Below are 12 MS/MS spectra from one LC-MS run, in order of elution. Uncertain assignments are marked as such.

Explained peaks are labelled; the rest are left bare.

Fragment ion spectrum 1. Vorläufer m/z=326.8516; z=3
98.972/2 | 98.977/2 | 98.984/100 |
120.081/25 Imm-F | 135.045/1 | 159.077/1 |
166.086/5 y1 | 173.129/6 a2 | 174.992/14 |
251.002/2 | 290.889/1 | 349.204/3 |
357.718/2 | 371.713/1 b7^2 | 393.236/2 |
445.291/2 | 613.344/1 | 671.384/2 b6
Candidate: SIRAKDAAF
Chance of being right: 90%
Modifications: none
Residues the ladder does not order: S1-D6

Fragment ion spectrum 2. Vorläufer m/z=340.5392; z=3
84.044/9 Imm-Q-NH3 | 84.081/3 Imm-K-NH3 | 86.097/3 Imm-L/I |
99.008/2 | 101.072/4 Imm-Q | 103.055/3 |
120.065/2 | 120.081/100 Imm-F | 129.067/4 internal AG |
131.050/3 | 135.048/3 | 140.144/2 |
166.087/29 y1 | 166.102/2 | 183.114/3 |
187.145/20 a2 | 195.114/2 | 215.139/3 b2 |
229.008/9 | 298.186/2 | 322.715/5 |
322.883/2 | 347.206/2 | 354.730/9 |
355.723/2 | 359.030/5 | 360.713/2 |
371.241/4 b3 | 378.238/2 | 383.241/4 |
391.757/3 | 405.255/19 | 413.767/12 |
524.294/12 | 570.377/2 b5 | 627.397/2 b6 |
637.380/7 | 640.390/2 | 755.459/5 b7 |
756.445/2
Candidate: TLRKAGQVF
Chance of being right: 99%
Modifications: none
Residues the ladder does not order: T1-L2, K4-A5

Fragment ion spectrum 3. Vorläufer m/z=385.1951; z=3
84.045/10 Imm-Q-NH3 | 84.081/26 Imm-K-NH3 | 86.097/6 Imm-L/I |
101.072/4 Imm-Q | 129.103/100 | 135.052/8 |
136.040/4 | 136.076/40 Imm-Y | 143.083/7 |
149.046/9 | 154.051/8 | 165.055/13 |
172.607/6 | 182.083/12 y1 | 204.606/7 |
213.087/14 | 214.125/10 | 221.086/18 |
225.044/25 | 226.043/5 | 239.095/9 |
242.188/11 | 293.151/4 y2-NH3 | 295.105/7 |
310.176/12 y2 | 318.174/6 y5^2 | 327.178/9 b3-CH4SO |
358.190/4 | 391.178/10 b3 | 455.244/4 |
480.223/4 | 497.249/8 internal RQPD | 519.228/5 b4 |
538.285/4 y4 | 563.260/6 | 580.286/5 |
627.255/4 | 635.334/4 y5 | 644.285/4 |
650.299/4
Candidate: SM[+15.9949]RQPDLKY
Chance of being right: 99%
Modifications: oxidation on M2
Residues the ladder does not order: S1-R3, D6-L7

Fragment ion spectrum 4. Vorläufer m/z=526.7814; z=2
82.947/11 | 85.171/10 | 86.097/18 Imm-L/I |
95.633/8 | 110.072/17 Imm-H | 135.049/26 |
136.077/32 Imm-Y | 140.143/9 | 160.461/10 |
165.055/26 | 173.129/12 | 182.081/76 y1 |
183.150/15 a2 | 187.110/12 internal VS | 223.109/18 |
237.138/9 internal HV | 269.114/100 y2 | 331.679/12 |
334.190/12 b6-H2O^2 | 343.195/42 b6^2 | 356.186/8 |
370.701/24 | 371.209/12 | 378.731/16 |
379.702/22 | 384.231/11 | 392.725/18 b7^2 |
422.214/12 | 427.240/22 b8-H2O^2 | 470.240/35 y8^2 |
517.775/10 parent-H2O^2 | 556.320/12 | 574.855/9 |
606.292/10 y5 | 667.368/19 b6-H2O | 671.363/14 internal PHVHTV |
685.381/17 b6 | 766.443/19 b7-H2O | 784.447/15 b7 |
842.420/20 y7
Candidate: LPHVHTVSY
Chance of being right: 99%
Modifications: none
Residues the ladder does not order: H3-V4, H5-T6

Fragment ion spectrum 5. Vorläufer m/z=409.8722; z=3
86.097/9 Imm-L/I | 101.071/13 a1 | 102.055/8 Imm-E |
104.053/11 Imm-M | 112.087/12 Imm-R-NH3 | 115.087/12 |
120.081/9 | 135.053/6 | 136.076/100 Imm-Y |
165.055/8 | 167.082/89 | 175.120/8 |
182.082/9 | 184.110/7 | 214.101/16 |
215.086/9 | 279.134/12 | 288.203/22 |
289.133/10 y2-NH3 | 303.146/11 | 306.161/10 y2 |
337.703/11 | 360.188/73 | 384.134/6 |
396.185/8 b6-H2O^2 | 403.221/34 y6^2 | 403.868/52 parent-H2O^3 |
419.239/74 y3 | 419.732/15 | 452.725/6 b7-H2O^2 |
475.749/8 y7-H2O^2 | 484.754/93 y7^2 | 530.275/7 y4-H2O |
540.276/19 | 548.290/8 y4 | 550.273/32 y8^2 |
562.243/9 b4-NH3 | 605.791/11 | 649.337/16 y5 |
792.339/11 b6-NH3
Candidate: QMYRTEIRM
Chance of being right: 99%
Modifications: none
Residues the ladder does not order: R8-M9

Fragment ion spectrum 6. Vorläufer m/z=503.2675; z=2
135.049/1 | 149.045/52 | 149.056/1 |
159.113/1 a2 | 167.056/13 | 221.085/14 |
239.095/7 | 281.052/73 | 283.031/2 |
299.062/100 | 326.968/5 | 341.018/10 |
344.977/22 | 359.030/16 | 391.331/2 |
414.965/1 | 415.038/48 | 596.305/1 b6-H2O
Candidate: SVKDPSPLY
Chance of being right: 60%

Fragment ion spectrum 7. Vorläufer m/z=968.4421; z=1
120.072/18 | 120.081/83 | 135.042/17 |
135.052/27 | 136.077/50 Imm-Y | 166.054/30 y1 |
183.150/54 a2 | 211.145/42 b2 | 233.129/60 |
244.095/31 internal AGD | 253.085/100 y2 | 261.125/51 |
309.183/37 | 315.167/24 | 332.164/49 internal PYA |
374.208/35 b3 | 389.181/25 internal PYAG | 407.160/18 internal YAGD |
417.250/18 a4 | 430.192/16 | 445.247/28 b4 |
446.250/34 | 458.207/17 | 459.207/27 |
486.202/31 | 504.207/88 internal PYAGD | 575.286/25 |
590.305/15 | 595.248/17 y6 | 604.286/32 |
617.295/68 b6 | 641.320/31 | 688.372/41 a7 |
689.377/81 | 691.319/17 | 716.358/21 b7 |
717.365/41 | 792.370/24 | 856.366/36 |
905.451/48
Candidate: LPYAGDVSM[+15.9949]
Chance of being right: 99%
Modifications: oxidation on M9
Residues the ladder does not order: L1-P2, G5-D6

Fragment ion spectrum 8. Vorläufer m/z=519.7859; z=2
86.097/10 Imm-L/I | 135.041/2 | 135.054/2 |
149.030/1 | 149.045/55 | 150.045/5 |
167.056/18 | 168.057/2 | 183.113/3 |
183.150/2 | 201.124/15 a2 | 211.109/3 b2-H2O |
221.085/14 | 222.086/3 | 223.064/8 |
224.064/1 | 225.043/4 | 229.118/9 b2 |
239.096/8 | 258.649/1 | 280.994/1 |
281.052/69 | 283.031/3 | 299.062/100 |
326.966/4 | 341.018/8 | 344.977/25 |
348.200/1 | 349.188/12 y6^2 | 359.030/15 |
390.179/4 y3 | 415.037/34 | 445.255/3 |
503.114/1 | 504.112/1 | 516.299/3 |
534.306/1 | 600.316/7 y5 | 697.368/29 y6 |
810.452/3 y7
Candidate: EVLPPIHAY
Chance of being right: 99%
Modifications: none
Residues the ladder does not order: E1-V2, P5-I6, H7-Y9

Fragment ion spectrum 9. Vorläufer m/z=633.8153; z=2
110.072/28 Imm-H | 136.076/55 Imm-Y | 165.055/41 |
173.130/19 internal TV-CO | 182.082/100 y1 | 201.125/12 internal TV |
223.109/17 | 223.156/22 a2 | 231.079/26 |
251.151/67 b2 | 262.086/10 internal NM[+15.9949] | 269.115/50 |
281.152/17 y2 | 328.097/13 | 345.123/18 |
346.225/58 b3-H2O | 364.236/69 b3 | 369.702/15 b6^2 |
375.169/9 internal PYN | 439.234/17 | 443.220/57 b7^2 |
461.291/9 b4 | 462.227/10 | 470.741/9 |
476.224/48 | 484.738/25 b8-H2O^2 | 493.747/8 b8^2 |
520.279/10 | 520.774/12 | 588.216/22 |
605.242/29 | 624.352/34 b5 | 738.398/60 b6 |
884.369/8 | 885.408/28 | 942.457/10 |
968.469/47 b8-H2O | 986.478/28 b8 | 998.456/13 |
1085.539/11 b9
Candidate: HLLPYNM[+15.9949]TVY
Chance of being right: 99%
Modifications: oxidation on M7
Residues the ladder does not order: H1-L2

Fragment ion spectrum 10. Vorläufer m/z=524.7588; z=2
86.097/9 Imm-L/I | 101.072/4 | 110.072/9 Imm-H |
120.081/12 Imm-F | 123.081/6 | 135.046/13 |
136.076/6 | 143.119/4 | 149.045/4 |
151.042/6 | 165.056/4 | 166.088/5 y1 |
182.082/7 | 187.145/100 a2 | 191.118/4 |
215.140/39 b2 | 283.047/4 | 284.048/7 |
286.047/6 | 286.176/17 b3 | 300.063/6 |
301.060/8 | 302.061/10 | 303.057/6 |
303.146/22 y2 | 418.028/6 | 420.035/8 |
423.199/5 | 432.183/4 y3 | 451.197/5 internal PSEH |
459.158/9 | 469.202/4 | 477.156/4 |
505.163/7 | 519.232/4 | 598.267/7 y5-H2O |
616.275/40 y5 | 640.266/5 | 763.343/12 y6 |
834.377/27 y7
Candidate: TLAFPSEHF
Chance of being right: 99%
Modifications: none
Residues the ladder does not order: T1-L2, P5-S6

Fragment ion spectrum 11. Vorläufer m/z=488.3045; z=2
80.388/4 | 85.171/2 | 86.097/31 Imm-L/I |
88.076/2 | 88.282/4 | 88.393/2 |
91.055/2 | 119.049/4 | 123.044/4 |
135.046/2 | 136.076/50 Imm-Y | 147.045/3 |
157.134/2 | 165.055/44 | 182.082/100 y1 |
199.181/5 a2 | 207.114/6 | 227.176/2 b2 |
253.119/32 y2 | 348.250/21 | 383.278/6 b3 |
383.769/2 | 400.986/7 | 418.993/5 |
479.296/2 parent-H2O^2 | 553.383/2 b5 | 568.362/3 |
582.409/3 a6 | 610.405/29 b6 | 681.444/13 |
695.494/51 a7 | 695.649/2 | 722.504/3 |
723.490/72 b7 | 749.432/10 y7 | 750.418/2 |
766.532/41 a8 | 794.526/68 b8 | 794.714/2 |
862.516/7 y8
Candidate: ILRLGGIAY
Chance of being right: 99%
Modifications: none
Residues the ladder does not order: L4-G5

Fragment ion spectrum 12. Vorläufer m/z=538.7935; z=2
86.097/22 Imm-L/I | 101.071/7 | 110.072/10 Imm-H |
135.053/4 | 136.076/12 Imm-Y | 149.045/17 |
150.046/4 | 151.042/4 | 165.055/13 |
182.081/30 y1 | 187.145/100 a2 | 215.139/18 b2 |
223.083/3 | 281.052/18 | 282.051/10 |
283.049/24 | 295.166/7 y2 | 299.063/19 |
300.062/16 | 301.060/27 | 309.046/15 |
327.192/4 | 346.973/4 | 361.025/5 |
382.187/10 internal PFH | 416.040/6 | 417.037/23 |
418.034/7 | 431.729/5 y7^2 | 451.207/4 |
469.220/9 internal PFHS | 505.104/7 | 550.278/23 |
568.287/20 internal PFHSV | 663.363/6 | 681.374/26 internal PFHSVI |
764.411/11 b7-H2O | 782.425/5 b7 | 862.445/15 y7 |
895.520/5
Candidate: TLPFHSVIY
Chance of being right: 90%
Modifications: none
Residues the ladder does not order: T1-L2, P3-V7

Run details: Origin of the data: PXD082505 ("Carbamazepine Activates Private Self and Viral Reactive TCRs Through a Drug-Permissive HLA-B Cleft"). The sample was obtained from Homo sapiens. Conditions of this sample: strain: 721.221 B-lymphoblastoid cell line (monoallelic HLA); material: cells; genotype: HLA-B*15:02; treatment: no drug; extract: HLA class I-bound peptides (W6/32 immunoprecipitation, acid elution). Measurement was carried out with no protease digestion. How were the spectra acquired? On Orbitrap Fusion, using HCD.